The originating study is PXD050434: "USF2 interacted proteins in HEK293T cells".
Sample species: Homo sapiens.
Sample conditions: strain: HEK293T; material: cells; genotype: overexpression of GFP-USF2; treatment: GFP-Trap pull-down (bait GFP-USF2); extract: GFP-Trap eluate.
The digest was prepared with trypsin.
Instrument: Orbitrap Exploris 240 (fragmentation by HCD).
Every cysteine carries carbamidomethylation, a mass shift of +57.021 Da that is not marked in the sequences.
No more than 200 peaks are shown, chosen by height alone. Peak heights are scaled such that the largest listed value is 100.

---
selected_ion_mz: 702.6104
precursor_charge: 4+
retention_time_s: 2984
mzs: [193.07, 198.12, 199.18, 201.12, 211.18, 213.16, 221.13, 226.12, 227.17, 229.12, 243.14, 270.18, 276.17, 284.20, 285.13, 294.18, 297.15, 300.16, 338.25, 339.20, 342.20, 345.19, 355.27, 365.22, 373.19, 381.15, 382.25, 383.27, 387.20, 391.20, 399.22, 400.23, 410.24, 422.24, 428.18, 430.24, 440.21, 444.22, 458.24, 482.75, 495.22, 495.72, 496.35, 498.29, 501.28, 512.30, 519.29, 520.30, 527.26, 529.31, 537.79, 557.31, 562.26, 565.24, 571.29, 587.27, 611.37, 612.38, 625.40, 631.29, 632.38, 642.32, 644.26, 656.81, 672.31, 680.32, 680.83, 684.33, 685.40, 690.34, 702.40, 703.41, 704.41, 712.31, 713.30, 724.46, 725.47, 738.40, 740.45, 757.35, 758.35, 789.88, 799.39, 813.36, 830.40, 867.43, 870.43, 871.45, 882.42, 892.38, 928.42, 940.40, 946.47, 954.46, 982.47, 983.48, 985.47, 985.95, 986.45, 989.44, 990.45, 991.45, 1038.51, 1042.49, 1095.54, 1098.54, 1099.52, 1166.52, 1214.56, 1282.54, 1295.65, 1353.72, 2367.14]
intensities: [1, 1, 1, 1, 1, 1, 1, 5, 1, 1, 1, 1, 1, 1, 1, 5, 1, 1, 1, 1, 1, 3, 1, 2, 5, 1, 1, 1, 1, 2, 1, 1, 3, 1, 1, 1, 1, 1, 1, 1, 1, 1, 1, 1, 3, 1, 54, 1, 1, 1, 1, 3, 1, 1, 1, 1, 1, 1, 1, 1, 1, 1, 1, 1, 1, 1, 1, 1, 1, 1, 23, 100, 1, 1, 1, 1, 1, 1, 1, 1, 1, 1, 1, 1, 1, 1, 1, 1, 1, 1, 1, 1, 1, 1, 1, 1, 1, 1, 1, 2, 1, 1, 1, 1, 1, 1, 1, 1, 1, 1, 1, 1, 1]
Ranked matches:
- LVGILDILDEENRLPQPSDQHFTSA (90%)
Theoretical neutral mass: 2806.4137 Da | Peptide ends: one end was not made by the enzyme
Fragment annotation: 213.16: b2+; 270.18: b3+; 355.27: a4+; 383.27: b4+; 495.22: y9++; 495.72: y9++ iso1; 496.35: b5+; 562.26: y5+; 611.37: b6+; 612.38: b6+ iso1; 672.31: y6-H2O+; 724.46: b7+; 725.47: b7+ iso1; 799.39: y14++; 892.38: y8+; 928.42: y16++; 985.95: y17++; 989.44: y9+; 990.45: y9+ iso1; 991.45: y9+ iso2; 1042.49: y18++; 1214.56: y11+